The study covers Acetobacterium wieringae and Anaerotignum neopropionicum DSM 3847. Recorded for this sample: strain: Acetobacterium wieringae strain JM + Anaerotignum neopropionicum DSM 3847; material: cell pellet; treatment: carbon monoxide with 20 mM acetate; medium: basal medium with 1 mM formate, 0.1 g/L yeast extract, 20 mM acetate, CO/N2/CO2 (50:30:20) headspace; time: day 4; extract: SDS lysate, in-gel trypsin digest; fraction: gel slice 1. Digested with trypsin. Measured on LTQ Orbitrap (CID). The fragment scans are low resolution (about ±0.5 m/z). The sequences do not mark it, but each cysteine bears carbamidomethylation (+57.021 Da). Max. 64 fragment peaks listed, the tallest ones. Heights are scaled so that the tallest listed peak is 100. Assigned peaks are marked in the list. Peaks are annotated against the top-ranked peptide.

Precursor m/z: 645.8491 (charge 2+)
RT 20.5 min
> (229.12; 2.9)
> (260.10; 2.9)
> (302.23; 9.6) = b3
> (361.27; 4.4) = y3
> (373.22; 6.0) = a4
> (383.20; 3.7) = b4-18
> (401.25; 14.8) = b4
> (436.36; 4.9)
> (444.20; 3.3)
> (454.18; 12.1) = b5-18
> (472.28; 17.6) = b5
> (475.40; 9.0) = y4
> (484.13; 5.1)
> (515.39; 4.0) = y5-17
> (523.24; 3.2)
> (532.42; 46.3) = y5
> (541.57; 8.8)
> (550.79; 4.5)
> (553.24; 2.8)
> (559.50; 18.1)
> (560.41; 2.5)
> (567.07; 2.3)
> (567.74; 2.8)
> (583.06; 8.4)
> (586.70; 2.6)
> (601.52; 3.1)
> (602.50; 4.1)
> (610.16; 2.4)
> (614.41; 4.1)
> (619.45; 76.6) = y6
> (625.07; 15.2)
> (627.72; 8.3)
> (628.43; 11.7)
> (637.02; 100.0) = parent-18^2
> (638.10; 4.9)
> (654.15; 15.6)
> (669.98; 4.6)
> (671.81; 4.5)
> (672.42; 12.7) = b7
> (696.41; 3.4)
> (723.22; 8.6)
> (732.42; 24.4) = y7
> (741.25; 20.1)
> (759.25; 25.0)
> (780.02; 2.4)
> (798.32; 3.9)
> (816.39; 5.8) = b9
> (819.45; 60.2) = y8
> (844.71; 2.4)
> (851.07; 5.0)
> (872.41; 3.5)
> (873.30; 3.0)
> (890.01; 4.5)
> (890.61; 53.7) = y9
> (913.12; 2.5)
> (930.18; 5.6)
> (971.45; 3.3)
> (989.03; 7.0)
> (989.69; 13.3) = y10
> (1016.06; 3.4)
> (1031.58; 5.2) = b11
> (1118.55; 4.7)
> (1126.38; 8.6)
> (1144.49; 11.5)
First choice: TAEVASLSGNTLK
Match confidence: 99%
Calculated mass: 1289.6827 Da
Precursor mass error: +0.7 ppm
Bonds covered: 9 of 12
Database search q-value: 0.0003
Protein match: Endo-1,4-beta-xylanase A (xynA1_6, A0A136WIQ2)
Measured neutral mass: 1289.684 Da